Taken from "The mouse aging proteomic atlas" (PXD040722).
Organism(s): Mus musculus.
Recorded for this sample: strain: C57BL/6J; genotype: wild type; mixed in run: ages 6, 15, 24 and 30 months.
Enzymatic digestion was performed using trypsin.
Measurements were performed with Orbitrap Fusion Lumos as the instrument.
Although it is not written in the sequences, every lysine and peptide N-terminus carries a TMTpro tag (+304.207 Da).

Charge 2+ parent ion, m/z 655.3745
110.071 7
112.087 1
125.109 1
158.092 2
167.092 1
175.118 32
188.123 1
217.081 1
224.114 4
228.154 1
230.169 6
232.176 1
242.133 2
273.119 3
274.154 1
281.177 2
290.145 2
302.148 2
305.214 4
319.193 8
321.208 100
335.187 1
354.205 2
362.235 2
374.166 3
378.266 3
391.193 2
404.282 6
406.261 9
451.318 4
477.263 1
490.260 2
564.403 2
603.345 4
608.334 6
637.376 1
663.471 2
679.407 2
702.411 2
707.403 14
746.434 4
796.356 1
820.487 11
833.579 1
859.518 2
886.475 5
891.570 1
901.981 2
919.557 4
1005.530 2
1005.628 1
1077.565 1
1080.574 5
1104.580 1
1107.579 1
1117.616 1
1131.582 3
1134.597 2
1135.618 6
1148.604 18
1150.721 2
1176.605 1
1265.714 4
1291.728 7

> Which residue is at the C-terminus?
The residue is arginine (R).

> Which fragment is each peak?
y1 at 175.118, y2 at 290.145, y3 at 391.193, y4 at 490.260, y5 at 603.345, y6 at 702.411, b1 at 406.261, b2 at 608.334, b3 at 707.403, b4 at 820.487, b5 at 919.557, y1-NH3 at 158.092, y2-NH3 at 273.119, y3-NH3 at 374.166, y7-H2O at 886.475, b7-H2O at 1117.616, a1 at 378.266, a3 at 679.407, immonium R-NH3 at 112.087, tag ion at 305.214

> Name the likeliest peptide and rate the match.
TW[Oxidation]VLVTDR
Confidence in the match: 0.90

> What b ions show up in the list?
b1, b2, b3, b4 and b5.

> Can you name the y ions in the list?
y1, y2, y3, y4, y5 and y6.

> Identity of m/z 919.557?
At m/z 919.557: b5, corresponding to the first 5 residues (TWVLV), charge 1+.